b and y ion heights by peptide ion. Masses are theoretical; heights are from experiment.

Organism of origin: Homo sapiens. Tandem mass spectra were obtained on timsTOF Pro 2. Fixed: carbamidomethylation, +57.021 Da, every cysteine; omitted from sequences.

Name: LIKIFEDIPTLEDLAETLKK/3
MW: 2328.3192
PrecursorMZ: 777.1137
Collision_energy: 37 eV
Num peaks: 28
227.175 74 b2
355.270 29 b3
372.736 33 b6 2+
388.292 40 y3
401.755 52 y7 2+
430.250 21 b7 2+
468.354 94 b4
489.340 18 y4
523.790 56 y9 2+
580.332 19 y10 2+
585.842 50 b10 2+
615.423 41 b5
618.382 41 y5
630.856 33 y11 2+
679.382 100 y12 2+
689.419 50 y6
744.465 35 b6
802.503 8 y7
857.959 36 y15 2+
859.492 41 b7
917.530 33 y8
931.493 17 y16 2+
972.576 31 b8
988.035 10 y17 2+
1046.573 36 y9
1159.657 18 y10
1260.705 8 y11
1357.757 17 y12

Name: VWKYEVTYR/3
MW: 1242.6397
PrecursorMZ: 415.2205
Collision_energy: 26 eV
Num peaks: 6
338.182 55 y2
439.230 93 y3
538.298 100 y4
667.341 19 y5
830.404 21 y6
958.499 60 y7

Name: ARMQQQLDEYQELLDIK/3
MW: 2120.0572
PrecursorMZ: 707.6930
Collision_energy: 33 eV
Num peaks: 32
228.146 6 b2
260.197 54 y2
308.155 20 b5 2+
359.186 12 b3
372.185 6 b6 2+
375.224 100 y3
428.727 10 b7 2+
486.240 30 b8 2+
487.245 41 b4
488.308 32 y4
511.282 16 y8 2+
550.761 6 b9 2+
601.392 29 y5
615.303 53 b5
632.293 12 b10 2+
633.317 15 y10 2+
696.322 26 b11 2+
730.435 20 y6
743.362 39 b6
760.844 14 b12 2+
856.446 27 b7
858.493 48 y7
931.441 15 b15 2+
971.473 33 b8
1021.556 12 y8
1100.515 27 b9
1150.599 18 y9
1263.579 20 b10
1265.626 32 y10
1378.710 6 y11
1391.637 5 b11
1520.680 15 b12

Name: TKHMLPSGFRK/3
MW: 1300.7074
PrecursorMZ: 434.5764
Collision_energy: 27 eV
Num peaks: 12
230.150 20 b2
254.156 26 y4 2+
346.198 14 y6 2+
367.209 23 b3
498.249 54 b4
507.304 31 y4
536.790 16 y9 2+
578.308 16 b10 2+
594.336 100 y5
611.333 15 b5
691.389 38 y6
804.473 12 y7

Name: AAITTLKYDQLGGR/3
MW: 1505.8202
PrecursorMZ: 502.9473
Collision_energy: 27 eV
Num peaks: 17
289.162 41 y3
323.169 10 y6 2+
402.246 31 y4
458.261 46 b5
468.749 54 y8 2+
525.291 54 y9 2+
530.305 78 y5
575.814 39 y10 2+
626.338 57 y11 2+
645.331 79 y6
682.880 9 y12 2+
718.399 63 y13 2+
808.395 100 y7
862.503 46 b8
936.490 49 y8
1049.574 36 y9
1105.589 19 b10

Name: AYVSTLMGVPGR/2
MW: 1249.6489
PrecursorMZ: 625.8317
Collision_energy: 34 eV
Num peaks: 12
235.108 36 b2
329.193 39 y3
334.176 18 b3
421.208 5 b4
428.262 5 y4
485.283 55 y5
616.324 100 y6
729.408 47 y7
766.380 22 b7
830.455 36 y8
917.487 31 y9
1016.556 20 y10

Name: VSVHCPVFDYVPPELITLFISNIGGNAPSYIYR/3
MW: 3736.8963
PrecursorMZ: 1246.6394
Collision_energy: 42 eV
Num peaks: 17
451.266 35 y3
583.266 17 b5
614.330 29 y4
798.414 17 y6
869.452 9 y7
1040.516 18 y9
1041.482 18 b9
1097.537 48 y10
1164.111 8 b20 2+
1204.546 16 b10
1210.621 9 y11
1218.152 19 y22 2+
1303.614 10 b11
1321.190 100 b23 2+
1411.696 18 y13
1435.233 35 b26 2+
1470.752 45 b27 2+

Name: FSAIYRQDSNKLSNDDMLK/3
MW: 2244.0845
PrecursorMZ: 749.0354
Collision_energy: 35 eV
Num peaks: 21
235.108 45 b2
306.145 100 b3
391.237 59 y3
419.229 41 b4
506.264 65 y4
589.298 30 y10 2+
632.814 64 y11 2+
655.828 68 b11 2+
712.370 51 b12 2+
735.334 64 y6
738.393 33 b6
822.366 43 y7
870.421 62 b15 2+
927.934 48 b16 2+
935.450 12 y8
970.481 69 y16 2+
981.479 12 b8
1005.999 12 y17 2+
1049.515 53 y18 2+
1182.554 60 b10
1264.620 11 y11

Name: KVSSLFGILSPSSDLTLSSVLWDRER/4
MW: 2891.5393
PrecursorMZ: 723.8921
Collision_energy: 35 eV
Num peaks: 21
315.203 56 b3
460.263 62 y3
473.292 23 b9 2+
515.319 49 b5
516.808 56 b10 2+
574.296 72 y9 2+
575.290 52 y4
630.838 49 y10 2+
662.387 59 b6
681.362 38 y11 2+
719.409 10 b7
737.904 24 y12 2+
795.418 68 y13 2+
832.493 100 b8
838.934 35 y14 2+
882.450 52 y15 2+
930.976 48 y16 2+
945.577 50 b9
974.492 73 y17 2+
1031.034 31 y18 2+
1289.679 11 y23 2+

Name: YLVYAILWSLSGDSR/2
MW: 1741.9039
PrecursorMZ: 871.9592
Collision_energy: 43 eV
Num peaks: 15
262.151 55 y2
277.155 32 b2
376.223 83 b3
434.199 61 y4
521.231 44 y5
610.324 100 b5
634.315 68 y6
721.348 44 y7
723.408 27 b6
907.427 74 y8
1020.511 67 y9
1022.571 13 b8
1133.595 43 y10
1204.632 61 y11
1367.695 46 y12

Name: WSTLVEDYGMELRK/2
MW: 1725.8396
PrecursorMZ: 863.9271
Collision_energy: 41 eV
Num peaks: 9
416.298 90 y3
587.319 57 b5
676.381 17 y5
733.403 100 y6
896.466 34 y7
1011.493 19 y8
1140.535 78 y9
1239.604 90 y10
1453.736 17 y12